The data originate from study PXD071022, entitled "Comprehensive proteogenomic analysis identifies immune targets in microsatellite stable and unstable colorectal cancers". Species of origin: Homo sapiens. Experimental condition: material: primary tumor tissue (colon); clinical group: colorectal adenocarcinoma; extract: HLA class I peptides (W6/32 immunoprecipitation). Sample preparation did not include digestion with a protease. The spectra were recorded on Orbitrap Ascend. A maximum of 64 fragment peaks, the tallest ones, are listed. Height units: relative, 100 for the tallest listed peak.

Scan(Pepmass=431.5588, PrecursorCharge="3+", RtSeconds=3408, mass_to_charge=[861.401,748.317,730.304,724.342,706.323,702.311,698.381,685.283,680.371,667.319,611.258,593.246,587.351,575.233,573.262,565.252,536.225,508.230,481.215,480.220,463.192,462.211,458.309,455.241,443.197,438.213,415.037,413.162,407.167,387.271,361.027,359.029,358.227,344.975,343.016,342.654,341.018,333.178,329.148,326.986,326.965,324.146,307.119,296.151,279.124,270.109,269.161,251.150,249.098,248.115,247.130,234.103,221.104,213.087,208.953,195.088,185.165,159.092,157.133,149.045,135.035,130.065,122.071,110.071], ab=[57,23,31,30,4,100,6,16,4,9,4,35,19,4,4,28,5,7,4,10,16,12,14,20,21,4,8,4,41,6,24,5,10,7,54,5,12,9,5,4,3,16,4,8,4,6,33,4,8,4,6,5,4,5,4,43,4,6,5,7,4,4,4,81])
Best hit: QHVDPEEAVRI
Confidence in the match: probable
Mods: none
Elemental formula: C55H89N17O19
Error: +1.9 ppm
Cleavages seen: 4 of 10
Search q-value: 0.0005
Taxon: Homo sapiens
Explained peaks:
imm. H 110.071
b2-H2O 248.115
b2-NH3 249.098
y3 387.271
y4 458.309
b4-H2O 462.211
b4-NH3 463.192
b4 480.220
y5 587.351
y6-H2O 698.381
b6 706.323